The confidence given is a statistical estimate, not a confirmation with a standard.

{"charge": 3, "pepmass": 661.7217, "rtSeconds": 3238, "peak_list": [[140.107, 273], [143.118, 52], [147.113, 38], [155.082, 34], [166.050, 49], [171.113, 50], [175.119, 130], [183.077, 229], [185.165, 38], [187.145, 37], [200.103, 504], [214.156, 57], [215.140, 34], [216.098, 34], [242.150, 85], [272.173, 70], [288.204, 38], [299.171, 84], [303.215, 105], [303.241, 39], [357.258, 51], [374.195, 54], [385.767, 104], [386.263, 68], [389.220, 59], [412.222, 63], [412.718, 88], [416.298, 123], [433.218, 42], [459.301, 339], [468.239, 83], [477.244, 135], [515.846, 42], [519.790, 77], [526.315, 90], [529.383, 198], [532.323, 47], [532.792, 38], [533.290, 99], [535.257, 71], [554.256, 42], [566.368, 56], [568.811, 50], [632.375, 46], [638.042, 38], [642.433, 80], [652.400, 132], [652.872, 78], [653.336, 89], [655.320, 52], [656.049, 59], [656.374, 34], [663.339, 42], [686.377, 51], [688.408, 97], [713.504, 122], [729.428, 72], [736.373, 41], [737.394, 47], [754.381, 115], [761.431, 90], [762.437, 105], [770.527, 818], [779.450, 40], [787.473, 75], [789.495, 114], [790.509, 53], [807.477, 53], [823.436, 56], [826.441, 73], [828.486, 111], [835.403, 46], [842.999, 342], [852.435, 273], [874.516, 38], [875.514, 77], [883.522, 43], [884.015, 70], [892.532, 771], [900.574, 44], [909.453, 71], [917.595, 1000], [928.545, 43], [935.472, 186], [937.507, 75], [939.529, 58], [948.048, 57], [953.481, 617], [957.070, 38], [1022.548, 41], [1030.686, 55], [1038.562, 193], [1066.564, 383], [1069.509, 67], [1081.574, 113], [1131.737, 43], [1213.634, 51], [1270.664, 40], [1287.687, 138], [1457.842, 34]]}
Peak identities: VA-CO internal 143.118, y1+ 147.113, PG internal 155.082, VA internal 171.113, b2-NH3+ 183.077, TI-CO internal 187.145, b2+ 200.103, GK[+56.0262]-CO internal 214.156, TI internal 215.140, GK[+56.0262] internal 242.150, b3+ 299.171, y2+ 303.215, y5++ 357.258, y6++ 385.767, FGK[+56.0262] internal 389.220, y3+ 416.298, y7++ 459.301, b10-H2O++ 468.239, b10++ 477.244, y8++ 515.846, b5+ 526.315, y4+ 529.383, y9++ 566.368, y17+++ 638.042, p-NH3+++ 656.049, y5+ 713.504, y13++ 729.428, y6+ 770.527, y14++ 807.477, b9-NH3+ 835.403, y15++ 842.999, b9+ 852.435, y16-H2O++ 883.522, y16-NH3++ 884.015, y16++ 892.532, y7-NH3+ 900.574, y7+ 917.595, b10-H2O+ 935.472, y17-NH3++ 948.048, b10+ 953.481, y8+ 1030.686, b11+ 1066.564, y9+ 1131.737, b12+ 1213.634, b13+ 1270.664, y13+ 1457.842
Best match: AQVARPGGDTIFGK[+56.0262]IIRK - 90%
Calculated monoisotopic mass: 1982.1425 Da | Explained intensity: 66% | Bond coverage: 14 of 17 | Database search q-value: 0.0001 | From protein: Adenosine 5'-monophosphoramidase HINT1 (HINT1, P49773) | Organism: Homo sapiens | Precursor neutral mass: 1982.143 Da | Order not fixed by the main ion series: P6-D9

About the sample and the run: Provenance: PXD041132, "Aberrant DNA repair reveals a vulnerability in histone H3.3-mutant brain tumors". Sample from Homo sapiens. The sample: strain: U2OS; material: cells (histone gel bands from total extract). Digestion of the proteins employed trypsin. Peptides were fragmented with HCD and the spectra were recorded on Q Exactive HF.